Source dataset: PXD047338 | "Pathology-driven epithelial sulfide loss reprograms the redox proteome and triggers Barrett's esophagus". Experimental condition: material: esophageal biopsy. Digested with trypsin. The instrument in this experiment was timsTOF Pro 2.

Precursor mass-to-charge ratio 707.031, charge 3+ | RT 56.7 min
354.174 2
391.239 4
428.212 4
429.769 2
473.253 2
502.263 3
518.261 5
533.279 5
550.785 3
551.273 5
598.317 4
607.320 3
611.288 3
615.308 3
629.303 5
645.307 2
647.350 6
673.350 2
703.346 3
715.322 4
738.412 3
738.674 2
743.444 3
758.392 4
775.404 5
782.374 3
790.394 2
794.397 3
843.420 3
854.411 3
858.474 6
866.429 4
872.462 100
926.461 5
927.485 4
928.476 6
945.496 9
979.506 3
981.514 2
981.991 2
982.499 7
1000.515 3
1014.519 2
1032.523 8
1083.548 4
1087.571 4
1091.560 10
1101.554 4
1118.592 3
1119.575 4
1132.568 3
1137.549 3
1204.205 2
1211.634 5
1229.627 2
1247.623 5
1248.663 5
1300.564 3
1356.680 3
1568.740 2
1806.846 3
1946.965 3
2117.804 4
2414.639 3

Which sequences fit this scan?
  GVFTKPIDSSSQPQQQFPK	99%

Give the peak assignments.
internal QPQ at 354.17 | y3 at 391.24 | b9 2+ at 473.25 | y4-NH3 at 502.26 | b11-H2O 2+ at 551.27 | b12-H2O 2+ at 615.31 | internal PQQQF at 629.30 | y5 at 647.35 | b7 at 743.44 | y6-NH3 at 758.39 | y6 at 775.40 | b8 at 858.47 | y7 at 872.46 | b9-H2O at 927.49 | b9-NH3 at 928.48 | b9 at 945.50 | y17 2+ at 981.99 | y8 at 1000.52 | b10-H2O at 1014.52 | b10 at 1032.52 | y9 at 1087.57 | b11-H2O at 1101.55 | b11 at 1119.58 | b12-H2O at 1229.63 | b12 at 1247.62 | y14-H2O at 1568.74

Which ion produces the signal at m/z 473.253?
The m/z 473.253 peak is b9 2+, meaning the first 9 residues (GVFTKPIDS), charge 2+.

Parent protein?
Zinc finger protein 185 (ZNF185, O15231), residues 89 to 107.

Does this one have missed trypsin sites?
No missed cleavages.